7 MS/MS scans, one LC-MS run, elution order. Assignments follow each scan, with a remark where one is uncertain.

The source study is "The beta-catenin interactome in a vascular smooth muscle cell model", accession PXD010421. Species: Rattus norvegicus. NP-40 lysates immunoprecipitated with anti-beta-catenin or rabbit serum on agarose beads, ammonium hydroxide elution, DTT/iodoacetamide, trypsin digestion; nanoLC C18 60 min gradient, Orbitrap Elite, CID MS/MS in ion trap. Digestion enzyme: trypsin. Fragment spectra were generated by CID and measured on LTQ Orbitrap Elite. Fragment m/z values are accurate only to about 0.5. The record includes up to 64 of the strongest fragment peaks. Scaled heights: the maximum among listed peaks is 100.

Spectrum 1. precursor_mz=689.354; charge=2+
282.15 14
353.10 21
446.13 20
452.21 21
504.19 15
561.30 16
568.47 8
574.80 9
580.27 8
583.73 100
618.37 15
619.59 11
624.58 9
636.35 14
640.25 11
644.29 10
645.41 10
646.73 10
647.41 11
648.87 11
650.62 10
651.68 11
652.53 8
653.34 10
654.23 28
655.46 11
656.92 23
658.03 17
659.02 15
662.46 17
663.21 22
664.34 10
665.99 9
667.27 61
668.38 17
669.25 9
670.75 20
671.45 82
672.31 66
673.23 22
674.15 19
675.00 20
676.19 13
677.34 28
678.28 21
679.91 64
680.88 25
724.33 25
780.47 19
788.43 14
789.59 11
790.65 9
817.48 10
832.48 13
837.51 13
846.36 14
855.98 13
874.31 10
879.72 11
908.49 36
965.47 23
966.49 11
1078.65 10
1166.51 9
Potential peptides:
* E(cam)LAVQIYEEAR [very weak, 30%]
* (cam)-ELAVQIYEEAR [very weak, 5%]
Assigned peaks, taking the likeliest candidate: b2-H2O at 282.15; b3-H2O at 353.10; b4-H2O at 452.21; y4 at 504.19; b5-H2O at 580.27; y5 at 667.27; y5 isotope at 668.38; precursor-H2O++ at 679.91; y6 at 780.47; b7 at 874.31; y7 at 908.49; y9 at 1078.65

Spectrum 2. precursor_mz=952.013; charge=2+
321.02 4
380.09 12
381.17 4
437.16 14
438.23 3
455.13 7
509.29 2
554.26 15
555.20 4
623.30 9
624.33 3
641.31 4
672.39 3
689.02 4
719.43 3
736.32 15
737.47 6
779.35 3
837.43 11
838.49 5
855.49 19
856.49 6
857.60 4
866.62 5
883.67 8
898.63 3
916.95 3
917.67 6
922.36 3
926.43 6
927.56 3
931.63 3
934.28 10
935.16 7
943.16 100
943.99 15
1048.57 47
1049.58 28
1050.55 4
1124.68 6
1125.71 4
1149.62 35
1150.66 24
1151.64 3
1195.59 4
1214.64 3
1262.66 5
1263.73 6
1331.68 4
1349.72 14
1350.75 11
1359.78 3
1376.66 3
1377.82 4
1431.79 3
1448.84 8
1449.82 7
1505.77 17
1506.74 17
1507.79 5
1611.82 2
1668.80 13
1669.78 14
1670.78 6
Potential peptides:
* (cam)-NPSVVSLTPTTFNELVK [weak, 40%]
Assigned peaks: b4-H2O at 437.16; b4 at 455.13; b5 at 554.26; b5 isotope at 555.20; b6-H2O at 623.30; b6 at 641.31; b7-H2O at 736.32; b8-H2O at 837.43; b8 at 855.49; b8 isotope at 856.49; y16++ at 866.62; precursor-H2O++ at 943.16; y9 at 1048.57; y9 isotope at 1049.58; y10 at 1149.62; y10 isotope at 1150.66; y11 at 1262.66; y12-H2O at 1331.68; y12 at 1349.72; y12 isotope at 1350.75; y13-NH3 at 1431.79; y13 at 1448.84; y13 isotope at 1449.82

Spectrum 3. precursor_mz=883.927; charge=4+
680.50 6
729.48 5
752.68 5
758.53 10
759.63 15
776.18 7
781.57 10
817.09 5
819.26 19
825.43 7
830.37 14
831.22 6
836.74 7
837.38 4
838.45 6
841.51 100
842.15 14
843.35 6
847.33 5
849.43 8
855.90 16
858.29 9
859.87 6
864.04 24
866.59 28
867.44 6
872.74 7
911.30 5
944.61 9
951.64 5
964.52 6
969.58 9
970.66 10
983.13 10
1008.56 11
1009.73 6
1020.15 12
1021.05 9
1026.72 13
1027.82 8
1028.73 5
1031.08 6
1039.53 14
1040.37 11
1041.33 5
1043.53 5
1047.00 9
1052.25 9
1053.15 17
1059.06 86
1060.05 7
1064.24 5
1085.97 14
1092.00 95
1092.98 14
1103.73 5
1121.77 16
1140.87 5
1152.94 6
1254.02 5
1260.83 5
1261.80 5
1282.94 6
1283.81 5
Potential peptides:
* LFVGGLNFNTDEQALEDHFSSFGPISEVVVVK and a calcium ion in place of two protons (+37.947 Da), position not fixed by the fragments [weak, 40%]
Assigned peaks: y7 at 759.63; b8-H2O at 830.37; b8-H2O isotope at 831.22; y9 at 969.58; y26+++ at 983.13; y10-H2O at 1008.56; y10-H2O isotope at 1009.73; b18++ at 1020.15; y10 at 1026.72; y10 isotope at 1027.82; y30+++ at 1092.00; b22++ at 1254.02; y12 at 1260.83

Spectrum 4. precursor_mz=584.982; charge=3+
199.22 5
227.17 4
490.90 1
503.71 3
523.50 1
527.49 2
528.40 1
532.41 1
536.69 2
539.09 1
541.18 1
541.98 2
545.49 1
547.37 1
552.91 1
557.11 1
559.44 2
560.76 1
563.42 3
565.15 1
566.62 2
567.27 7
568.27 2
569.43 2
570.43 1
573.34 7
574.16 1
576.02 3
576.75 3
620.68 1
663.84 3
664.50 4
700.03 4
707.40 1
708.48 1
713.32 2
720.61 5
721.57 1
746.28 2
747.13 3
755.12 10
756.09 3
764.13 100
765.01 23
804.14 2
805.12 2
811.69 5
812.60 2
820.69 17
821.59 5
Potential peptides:
* ILSISADIETIGEILK + a calcium ion in place of two protons (+37.947 Da) (site open) [weak, 40%]
Assigned peaks: a2 at 199.22; b2 at 227.17; b6-H2O at 567.27; b6-H2O isotope at 568.27; y12++ at 663.84; y13++ at 720.61; y14-H2O++ at 755.12; y14++ at 764.13; b15++ at 804.14; y15++ at 820.69

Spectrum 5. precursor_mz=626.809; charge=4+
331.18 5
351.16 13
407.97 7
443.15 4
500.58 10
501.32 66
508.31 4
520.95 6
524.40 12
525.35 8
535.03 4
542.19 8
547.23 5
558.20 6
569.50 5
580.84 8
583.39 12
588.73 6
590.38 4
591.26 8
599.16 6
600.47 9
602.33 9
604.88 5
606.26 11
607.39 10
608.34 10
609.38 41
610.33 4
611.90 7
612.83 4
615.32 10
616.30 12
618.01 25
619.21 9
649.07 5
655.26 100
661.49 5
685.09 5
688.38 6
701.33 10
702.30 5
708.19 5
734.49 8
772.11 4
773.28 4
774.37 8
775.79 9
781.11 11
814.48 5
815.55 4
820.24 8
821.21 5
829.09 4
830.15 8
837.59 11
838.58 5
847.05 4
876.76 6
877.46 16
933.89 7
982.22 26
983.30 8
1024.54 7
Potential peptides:
* QGLSGVPILSEEELSLLDEFYK and a calcium ion in place of two protons (+37.947 Da), position not fixed by the fragments [weak, 40%]
Assigned peaks: y5++ at 351.16; b5 at 443.15; b6-H2O at 524.40; b6 at 542.19; b12++ at 606.26; y5 at 701.33; y5 isotope at 702.30; b8-H2O at 734.49; y6 at 814.48; y13++ at 820.24; y16++ at 982.22

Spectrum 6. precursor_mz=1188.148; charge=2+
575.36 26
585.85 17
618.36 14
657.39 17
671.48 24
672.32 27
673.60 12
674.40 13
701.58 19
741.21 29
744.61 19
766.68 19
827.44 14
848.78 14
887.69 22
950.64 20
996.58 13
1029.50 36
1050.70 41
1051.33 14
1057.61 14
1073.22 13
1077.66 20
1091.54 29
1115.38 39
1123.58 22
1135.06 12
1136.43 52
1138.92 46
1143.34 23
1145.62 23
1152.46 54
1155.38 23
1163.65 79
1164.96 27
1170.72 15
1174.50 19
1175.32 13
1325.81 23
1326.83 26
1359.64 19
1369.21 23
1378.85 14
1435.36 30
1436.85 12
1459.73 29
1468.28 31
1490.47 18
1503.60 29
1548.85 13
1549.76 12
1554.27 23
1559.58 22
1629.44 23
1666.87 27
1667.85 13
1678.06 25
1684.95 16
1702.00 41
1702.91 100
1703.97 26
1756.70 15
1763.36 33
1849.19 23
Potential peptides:
* (cam)-TAAFLLPILSQIYTDGPGEALK [very weak, 30%]
Assigned peaks: y7 at 671.48; b6 at 674.40; y9 at 887.69; y10 at 1050.70; y11-H2O at 1145.62; y11 at 1163.65; b12 at 1325.81; y13 at 1378.85; y16-NH3 at 1684.95; y16 at 1702.00

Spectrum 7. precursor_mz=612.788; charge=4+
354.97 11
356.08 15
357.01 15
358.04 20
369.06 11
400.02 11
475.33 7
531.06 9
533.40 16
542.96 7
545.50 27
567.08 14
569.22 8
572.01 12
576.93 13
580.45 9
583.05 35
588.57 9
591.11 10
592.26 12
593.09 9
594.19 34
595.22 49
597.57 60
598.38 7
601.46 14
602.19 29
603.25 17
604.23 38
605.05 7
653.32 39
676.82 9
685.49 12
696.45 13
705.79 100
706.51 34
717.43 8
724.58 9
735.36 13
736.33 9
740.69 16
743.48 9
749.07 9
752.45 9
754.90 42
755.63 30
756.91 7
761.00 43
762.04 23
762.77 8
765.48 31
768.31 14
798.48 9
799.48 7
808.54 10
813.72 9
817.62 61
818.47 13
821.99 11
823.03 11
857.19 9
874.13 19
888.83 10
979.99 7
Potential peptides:
* WFSAPLLLEASEFLAEDSQEK, carrying a calcium ion in place of two protons (+37.947 Da) at an undetermined site [weak, 40%]
Assigned peaks: y12++ at 696.45; y6-H2O at 717.43; y6 at 735.36; y13++ at 761.00; b13++ at 765.48; y14++ at 817.62; b14++ at 821.99; y15++ at 874.13